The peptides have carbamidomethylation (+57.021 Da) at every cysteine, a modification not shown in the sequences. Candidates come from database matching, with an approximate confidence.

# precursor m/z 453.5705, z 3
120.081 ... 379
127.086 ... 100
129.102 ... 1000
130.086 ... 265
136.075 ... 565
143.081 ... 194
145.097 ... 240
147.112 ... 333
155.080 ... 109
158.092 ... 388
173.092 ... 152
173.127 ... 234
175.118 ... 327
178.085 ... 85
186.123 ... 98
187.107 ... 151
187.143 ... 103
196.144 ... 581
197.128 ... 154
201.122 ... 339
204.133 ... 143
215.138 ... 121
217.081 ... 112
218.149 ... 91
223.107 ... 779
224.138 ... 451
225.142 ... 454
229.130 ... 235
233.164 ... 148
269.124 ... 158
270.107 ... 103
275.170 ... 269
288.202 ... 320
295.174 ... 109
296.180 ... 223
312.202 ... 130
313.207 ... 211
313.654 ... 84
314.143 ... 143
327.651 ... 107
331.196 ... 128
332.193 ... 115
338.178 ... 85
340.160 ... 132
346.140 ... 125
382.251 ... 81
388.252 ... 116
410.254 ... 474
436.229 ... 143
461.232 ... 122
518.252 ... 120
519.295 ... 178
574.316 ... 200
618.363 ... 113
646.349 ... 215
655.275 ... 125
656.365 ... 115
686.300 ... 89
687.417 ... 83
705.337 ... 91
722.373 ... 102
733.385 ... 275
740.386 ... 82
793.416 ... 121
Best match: QKYDHLLENAK, probability 99%
Mods: none
Elemental formula: C60H95N17O19
Share of listed intensity explained: 27%
Bonds covered: 5 of 10
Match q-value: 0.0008
From protein: Centrosomal protein of 55 kDa (Cep55, Q8BT07)
Location: 234-244
Protein's organism: Mus musculus
Precursor neutral mass: 1357.690 Da
Stretches of unproven order: Q1-L6
Peak assignments: b2-H2O++ (120.081), y1-H2O (129.102), y1-NH3 (130.086), Imm-Y (136.075), y1 (147.112), y2-NH3 (201.122), y2 (218.149), b5-H2O++ (327.651), y3 (332.193), y4 (461.232), y5 (574.316), b5-NH3 (655.275)

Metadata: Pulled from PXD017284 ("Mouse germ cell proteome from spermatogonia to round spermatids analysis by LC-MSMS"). Organism(s): Mus musculus. Sample details: material: male germ cells; fraction: fraction 1. enzyme=trypsin. Tandem mass spectra were obtained on Q Exactive HF by means of HCD fragmentation.